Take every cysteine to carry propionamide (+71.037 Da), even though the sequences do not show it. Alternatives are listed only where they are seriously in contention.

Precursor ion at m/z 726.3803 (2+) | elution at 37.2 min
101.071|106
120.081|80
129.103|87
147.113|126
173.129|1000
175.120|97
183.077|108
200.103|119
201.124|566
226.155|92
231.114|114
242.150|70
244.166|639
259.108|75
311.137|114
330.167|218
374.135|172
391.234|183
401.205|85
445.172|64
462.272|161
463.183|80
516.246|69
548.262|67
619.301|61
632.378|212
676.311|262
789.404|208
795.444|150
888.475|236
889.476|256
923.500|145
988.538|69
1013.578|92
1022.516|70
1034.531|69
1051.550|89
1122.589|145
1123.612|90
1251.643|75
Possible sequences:
1) SLEAQQYGIAFPK, probability 99%
PTMs: none
Molecular formula: C67H102N16O20
Calculated monoisotopic mass: 1450.7456 Da
Error: +0.3 ppm
Explained intensity: 66%
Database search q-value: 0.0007
Specificity: one end was not made by the enzyme
Residues whose order the peaks leave open: S1-L2, G8-I9
Peak labels: 101.071 Imm-Q | 120.081 Imm-F | 129.103 y1-H2O | 147.113 y1 | 173.129 a2 | 200.103 internal AQ | 201.124 b2 | 226.155 y2-H2O | 242.150 internal GIA | 244.166 y2 | 330.167 b3 | 391.234 y3 | 401.205 b4 | 462.272 y4 | 632.378 y6 | 795.444 y7 | 923.500 y8 | 1034.531 y9-NH3 | 1051.550 y9 | 1122.589 y10 | 1251.643 y11

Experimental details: The proteins underwent trypsin digestion. MS instrument: Q Exactive.